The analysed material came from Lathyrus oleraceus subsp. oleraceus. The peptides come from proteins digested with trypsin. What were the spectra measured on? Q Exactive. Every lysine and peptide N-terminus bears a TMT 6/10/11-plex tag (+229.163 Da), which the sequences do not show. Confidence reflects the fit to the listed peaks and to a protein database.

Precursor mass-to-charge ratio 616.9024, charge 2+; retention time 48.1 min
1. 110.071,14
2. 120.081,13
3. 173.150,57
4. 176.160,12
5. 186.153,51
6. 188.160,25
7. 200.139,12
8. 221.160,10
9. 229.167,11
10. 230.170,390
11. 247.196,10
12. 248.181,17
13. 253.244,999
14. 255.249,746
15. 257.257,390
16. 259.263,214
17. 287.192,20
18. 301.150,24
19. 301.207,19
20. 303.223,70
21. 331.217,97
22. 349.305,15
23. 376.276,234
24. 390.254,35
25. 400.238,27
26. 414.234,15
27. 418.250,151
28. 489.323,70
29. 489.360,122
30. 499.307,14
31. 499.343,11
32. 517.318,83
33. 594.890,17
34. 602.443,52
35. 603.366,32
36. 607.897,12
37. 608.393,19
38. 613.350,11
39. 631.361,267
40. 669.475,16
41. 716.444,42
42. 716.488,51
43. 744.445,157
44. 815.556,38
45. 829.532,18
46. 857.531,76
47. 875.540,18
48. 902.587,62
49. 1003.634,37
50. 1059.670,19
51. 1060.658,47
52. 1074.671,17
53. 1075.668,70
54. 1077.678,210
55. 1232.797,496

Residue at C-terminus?
K, lysine.

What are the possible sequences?
TSVNLLK (firm, 99%)

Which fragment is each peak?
{"376.28": "y1", "489.36": "y2", "602.44": "y3", "716.49": "y4", "815.56": "y5", "902.59": "y6", "331.22": "b1", "418.25": "b2", "517.32": "b3", "631.36": "b4", "744.45": "b5", "857.53": "b6", "400.24": "b2-H2O", "499.31": "b3-H2O", "613.35": "b4-H2O", "303.22": "a1", "390.25": "a2", "489.32": "a3", "603.37": "a4", "829.53": "a6", "607.90": "p-H2O²⁺", "608.39": "p-NH3²⁺", "1232.80": "p", "301.15": "internal-SVN", "414.23": "internal-SVNL", "230.17": "intact tag"}

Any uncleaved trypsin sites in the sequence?
No missed cleavages.